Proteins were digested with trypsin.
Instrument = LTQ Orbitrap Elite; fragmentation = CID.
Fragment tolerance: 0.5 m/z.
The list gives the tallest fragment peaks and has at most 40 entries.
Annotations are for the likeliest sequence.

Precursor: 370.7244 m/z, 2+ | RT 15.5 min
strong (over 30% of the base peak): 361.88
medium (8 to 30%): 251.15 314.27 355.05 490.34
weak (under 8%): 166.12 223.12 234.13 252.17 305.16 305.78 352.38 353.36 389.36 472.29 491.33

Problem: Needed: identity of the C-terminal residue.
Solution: The residue is lysine (K).

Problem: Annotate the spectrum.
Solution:
  389.36 y4
  490.34 y5
  314.27 y6^2+
  251.15 b2
  352.38 b3
  361.88 prec-18^2+
  491.33 y5 iso1

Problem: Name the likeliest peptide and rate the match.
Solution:
1. IHTKGGK - good

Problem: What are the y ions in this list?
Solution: y4, y5 and y6.